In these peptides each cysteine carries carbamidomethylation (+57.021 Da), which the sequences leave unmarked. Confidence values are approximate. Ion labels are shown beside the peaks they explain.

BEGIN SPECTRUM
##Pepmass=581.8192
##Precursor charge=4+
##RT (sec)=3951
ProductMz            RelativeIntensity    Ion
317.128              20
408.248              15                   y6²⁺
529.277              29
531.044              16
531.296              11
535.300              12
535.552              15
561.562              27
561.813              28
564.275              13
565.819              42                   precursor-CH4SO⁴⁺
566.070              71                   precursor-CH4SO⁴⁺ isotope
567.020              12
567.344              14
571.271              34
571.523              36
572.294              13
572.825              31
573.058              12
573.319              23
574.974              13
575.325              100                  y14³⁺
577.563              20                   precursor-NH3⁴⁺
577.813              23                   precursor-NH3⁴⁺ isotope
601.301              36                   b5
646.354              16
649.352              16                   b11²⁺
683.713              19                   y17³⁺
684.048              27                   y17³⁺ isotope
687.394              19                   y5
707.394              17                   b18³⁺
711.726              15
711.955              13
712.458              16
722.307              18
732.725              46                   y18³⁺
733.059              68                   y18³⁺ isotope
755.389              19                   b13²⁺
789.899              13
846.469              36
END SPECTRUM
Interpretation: KM[+15.9949]LPDAIERNIPDKIRVNW
Reliability: high
Other possibilities: -
Modifications: oxidation on M2; Chemical formula: C103H170N30O29S; Cleavages seen: 7 of 18; Neutral mass: 2323.248 Da; Order not shown by the fragments: L3-D5, A6-I11, P12-D13, I15-N18

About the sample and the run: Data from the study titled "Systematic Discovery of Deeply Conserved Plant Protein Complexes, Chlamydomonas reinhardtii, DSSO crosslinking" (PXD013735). organism=Chlamydomonas reinhardtii. Conditions of this sample: run type: fraction series; strain: UTEX 90; material: whole-cell native extract; treatment: DSSO crosslinking (0.5 mM, 1 hour); extract: size exclusion chromatography fraction of native extract; fraction: SEC fraction 15. enzyme=chymotrypsin. Fragmentation by CID; spectra measured on Orbitrap Fusion Lumos.